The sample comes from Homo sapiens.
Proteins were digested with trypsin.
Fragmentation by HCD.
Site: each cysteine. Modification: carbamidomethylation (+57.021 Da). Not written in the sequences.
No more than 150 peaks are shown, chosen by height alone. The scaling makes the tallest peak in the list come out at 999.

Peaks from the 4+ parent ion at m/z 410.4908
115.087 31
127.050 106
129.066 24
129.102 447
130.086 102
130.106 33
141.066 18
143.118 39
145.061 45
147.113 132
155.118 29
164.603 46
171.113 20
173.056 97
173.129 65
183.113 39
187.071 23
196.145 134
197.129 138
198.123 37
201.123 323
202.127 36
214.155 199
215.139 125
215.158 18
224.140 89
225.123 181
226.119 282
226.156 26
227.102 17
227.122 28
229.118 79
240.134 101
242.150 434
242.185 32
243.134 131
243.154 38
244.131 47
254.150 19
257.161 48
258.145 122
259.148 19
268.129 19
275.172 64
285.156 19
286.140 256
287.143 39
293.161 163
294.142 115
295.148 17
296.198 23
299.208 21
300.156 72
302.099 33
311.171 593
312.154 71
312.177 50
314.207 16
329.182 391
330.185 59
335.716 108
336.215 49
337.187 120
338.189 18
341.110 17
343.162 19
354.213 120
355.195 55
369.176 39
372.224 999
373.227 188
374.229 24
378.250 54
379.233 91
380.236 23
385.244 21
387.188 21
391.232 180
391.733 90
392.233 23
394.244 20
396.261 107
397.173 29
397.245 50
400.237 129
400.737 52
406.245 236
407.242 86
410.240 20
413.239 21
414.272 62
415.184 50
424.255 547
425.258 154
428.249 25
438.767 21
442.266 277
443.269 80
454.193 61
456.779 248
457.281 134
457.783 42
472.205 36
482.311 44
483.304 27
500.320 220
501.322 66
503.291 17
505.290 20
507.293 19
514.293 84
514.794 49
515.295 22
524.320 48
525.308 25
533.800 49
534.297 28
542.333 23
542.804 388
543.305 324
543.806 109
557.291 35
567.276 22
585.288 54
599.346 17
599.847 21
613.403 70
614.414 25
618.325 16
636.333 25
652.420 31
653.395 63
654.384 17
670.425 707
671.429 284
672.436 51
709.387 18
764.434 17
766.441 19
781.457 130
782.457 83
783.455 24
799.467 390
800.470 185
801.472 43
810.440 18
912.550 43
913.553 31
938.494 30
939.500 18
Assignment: QLSLLGDLEGLKPQK
Estimated confidence: 99%
Modified residues: none | Monoisotopic mass: 1637.9352 Da | Precursor mass error: -0.7 ppm | Bond coverage: 13 of 14 | Measured neutral mass: 1637.934 Da | Order not shown by the fragments: Q1-L2
Ions assigned:
147.113 y1 +K
275.172 y2 +Q
372.224 y3 +P
500.320 y4 +K
613.403 y5 +L
670.425 y6 +G
335.716 y6++
799.467 y7 +E
400.237 y7++
912.550 y8 +L
456.779 y8++
514.293 y9++ +D
542.804 y10++ +G
599.346 y11++ +L
242.150 b2 +QL
329.182 b3 +S
442.266 b4 +L
129.102 y1-H2O
130.086 y1-NH3
257.161 y2-H2O
258.145 y2-NH3
354.213 y3-H2O
355.195 y3-NH3
482.311 y4-H2O
653.395 y6-NH3
781.457 y7-H2O
391.232 y7-H2O++
505.290 y9-H2O++
533.800 y10-H2O++
224.140 b2-H2O
225.123 b2-NH3
311.171 b3-H2O
312.154 b3-NH3
424.255 b4-H2O
709.387 b7-H2O
214.155 a2
414.272 a4
143.118 LG-CO internal
145.061 GD-CO internal
171.113 LG internal
173.056 GD internal
173.129 LS-CO internal
183.113 LS-H2O internal
187.071 EG internal
198.123 PQ-CO internal
201.123 LS internal
215.139 LE-CO internal
226.119 PQ internal
226.156 KP internal
229.118 DL internal
242.185 LK internal
243.134 LE internal
286.140 LGD internal
296.198 LSL-H2O internal
299.208 GLK internal
300.156 LEG internal
314.207 LSL internal
396.261 GLKP internal
413.239 LEGL internal
415.184 GDLE internal
428.249 EGLK internal
130.106 y1-H2O iso1
202.127 LS internal iso1
215.158 a2 iso1
227.122 PQ internal iso1
243.154 b2 iso1
259.148 y2-NH3 iso1
287.143 LGD internal iso1
312.177 b3-H2O iso1
330.185 b3 iso1
336.215 y6++ iso1
373.227 y3 iso1
374.229 y3 iso2
391.733 y7-H2O++ iso1
392.233 y7-H2O++ iso2
400.737 y7++ iso1
425.258 b4-H2O iso1
443.269 b4 iso1
457.281 y8++ iso1
457.783 y8++ iso2
501.322 y4 iso1
514.794 y9++ iso1
515.295 y9++ iso2
534.297 y10-H2O++ iso1
543.305 y10++ iso1
543.806 y10++ iso2
599.847 y11++ iso1
671.429 y6 iso1
672.436 y6 iso2
782.457 y7-H2O iso1
783.455 y7-H2O iso2
800.470 y7 iso1
801.472 y7 iso2
913.553 y8 iso1